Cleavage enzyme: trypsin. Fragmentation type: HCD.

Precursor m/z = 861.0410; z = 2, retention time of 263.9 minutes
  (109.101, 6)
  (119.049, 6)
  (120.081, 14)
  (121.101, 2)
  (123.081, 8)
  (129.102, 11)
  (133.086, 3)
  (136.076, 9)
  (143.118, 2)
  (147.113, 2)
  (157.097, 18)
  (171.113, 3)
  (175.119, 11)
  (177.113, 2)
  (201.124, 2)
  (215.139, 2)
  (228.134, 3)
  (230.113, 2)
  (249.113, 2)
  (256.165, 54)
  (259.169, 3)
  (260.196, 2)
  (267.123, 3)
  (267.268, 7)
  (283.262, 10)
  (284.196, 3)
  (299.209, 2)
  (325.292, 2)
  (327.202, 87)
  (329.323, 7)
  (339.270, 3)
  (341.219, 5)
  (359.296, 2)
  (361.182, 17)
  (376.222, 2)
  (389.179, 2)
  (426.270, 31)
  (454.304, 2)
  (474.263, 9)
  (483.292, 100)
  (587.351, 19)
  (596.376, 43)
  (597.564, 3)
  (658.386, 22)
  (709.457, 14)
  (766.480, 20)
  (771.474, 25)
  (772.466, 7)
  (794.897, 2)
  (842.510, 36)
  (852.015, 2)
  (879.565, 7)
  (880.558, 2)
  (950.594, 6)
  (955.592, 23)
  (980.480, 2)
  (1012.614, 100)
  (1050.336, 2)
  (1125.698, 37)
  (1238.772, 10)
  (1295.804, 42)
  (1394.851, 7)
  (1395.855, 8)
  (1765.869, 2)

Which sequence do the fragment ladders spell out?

Neutral mass 1720.067 Da (precursor m/z 861.0410, 2+).

y ladder (C-terminus first), start = water + proton (19.018):
y1 175.119: +156.101 = R
y ion 361.182: +186.063 = maybe W, or A + D, or E + G; order not shown
y ion 474.263: +113.081 = L/I
y ion 587.351: +113.088 = L/I
y ion 658.386: +71.035 = A
y ion 771.474: +113.088 = L/I
y ion 842.510: +71.036 = A
y ion 955.592: +113.082 = L/I
y ion 1012.614: +57.022 = G
y ion 1125.698: +113.084 = L/I
y ion 1238.772: +113.074 = L/I
y ion 1295.804: +57.032 = G
From: last y ion; to: whole peptide (MH+); difference: 425.27 = a stretch that the mass alone does not identify

b ladder, read from the N-terminal end, beginning with a proton (1.007):
b ion 157.097: +156.090 = maybe R, or G + V; order not shown
b ion 256.165: +99.068 = V
b ion 327.202: +71.037 = A
b ion 426.270: +99.068 = V
b ion 483.292: +57.022 = G
b ion 596.376: +113.084 = L/I
b ion 709.457: +113.081 = L/I
b ion 766.480: +57.023 = G
b ion 879.565: +113.085 = L/I
b ion 950.594: +71.029 = A

That gives {156.090}VAVGLLGLALALL{186.063}R; these steps do not settle the rest. I and L are not distinguished.

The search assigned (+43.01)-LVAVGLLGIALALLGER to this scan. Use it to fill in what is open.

- (+43.01)-L: calculated 156.090, observed 156.090
- GE: calculated 186.064, observed 186.063
The peptide's calculated mass is 1720.061 Da.

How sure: very high, 99%
Identified fragments: y(1) (175.119) | y(3) (361.182) | y(4) (474.263) | y(5) (587.351) | y(6) (658.386) | y(7) (771.474) | y(8) (842.510) | y(9) (955.592) | y(10) (1012.614) | y(11) (1125.698) | y(12) (1238.772) | y(13) (1295.804) | b(1) (157.097) | b(2) (256.165) | b(3) (327.202) | b(4) (426.270) | b(5) (483.292) | b(6) (596.376) | b(7) (709.457) | b(8) (766.480) | b(9) (879.565) | b(10) (950.594) | a(1) (129.102) | a(3) (299.209) | internal-VA-CO (143.118) | internal-VA (171.113) | internal-AVG (228.134) | internal-GLL (284.196) | internal-AVGL (341.219)